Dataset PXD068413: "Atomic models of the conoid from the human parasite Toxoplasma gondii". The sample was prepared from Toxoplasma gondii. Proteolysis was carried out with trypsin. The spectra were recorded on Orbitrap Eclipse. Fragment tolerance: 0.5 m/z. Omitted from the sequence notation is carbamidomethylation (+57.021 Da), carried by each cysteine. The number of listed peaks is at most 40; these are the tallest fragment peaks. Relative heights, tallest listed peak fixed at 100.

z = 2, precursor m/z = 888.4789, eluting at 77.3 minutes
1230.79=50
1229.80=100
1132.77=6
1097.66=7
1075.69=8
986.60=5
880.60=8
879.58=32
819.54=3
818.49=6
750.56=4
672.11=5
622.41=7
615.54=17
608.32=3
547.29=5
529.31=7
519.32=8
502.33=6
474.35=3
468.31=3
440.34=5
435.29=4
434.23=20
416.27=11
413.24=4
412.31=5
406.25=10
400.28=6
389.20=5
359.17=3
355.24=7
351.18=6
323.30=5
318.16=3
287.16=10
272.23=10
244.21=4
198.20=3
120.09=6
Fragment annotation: 120.09 [imm(F)]; 198.20 [b3-H2O]; 244.21 [y2]; 287.16 [b4]; 406.25 [a5]; 412.31 [y4]; 416.27 [b5-H2O]; 434.23 [b5]; 435.29 [b5 iso1]; 519.32 [a6]; 529.31 [b6-H2O]; 547.29 [b6]; 615.54 [y12 2+]; 622.41 [y6]; 672.11 [y13 2+]; 1075.69 [y10]; 1132.77 [y11]; 1229.80 [y12]; 1230.79 [y12 iso1]
Peptide: GSAAFIPGPVPCPLPAPK
Confidence: 0.99
Theoretical neutral mass: 1774.9440 Da
Precursor mass error: -0.4 ppm
Cleavages seen: 8 of 17
Protein: Transmembrane protein (TGME49_292360, S8F0K6)
Taxon: Toxoplasma gondii
Precursor neutral mass: 1774.943 Da
Residues the ladder does not order: G1-A4, P9-C12, P13-L14, P15-A16, P17-K18